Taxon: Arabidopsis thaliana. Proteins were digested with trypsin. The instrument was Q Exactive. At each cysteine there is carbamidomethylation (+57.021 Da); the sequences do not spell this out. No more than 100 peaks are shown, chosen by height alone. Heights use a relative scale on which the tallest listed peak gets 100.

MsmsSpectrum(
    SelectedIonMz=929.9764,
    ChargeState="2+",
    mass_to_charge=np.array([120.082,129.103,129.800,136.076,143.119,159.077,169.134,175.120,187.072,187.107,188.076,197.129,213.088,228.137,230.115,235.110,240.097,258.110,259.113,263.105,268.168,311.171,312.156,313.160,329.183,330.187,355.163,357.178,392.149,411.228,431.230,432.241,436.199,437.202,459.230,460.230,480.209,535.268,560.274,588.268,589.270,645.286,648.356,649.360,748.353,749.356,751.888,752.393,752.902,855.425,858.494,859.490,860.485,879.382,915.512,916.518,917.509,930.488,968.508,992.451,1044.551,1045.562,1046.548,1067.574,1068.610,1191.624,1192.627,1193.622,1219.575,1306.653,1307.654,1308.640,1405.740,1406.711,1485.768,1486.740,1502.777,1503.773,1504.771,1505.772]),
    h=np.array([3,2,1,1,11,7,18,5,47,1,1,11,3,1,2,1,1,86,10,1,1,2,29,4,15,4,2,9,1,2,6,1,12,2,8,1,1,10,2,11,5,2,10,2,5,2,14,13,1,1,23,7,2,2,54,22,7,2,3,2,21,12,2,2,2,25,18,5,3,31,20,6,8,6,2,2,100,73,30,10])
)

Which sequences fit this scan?
GEAVPVDFEGPILVCTR
ID confidence: almost certain

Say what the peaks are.
120.082 (imm F), 159.077 (a2), 169.134 (internal VP-CO), 175.120 (y1), 187.072 (b2), 188.076 (b2 13C), 197.129 (internal VP), 230.115 (a3), 235.110 (internal DF-CO), 240.097 (b3-H2O), 258.110 (b3), 259.113 (b3 13C), 263.105 (internal DF), 268.168 (internal AVP), 312.156 (internal PVD), 313.160 (internal PVD 13C), 329.183 (a4), 330.187 (a4 13C), 357.178 (b4), 392.149 (internal DFE), 411.228 (internal VPVD), 436.199 (y3), 437.202 (y3 13C), 535.268 (y4), 588.268 (internal PVDFE), 589.270 (internal PVDFE 13C), 645.286 (internal PVDFEG), 648.356 (y5), 649.360 (y5 13C), 751.888 (y13^2+), 752.393 (y13^2+ 13C), 858.494 (y7), 859.490 (y7 13C), 915.512 (y8), 916.518 (y8 13C), 1044.551 (y9), 1045.562 (y9 13C), 1191.624 (y10), 1192.627 (y10 13C), 1193.622 (y10 13C2), 1306.653 (y11), 1307.654 (y11 13C), 1502.777 (y13), 1503.773 (y13 13C), 1504.771 (y13 13C2), 1505.772 (y13 13C3)

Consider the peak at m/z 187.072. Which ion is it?
The ion observed at m/z 187.072 is b2. It represents the first 2 residues (GE), charge 1+.

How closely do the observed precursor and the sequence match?
Error in ppm: +4.7 (calculated m/z 929.9720).

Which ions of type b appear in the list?
b2, b3 and b4.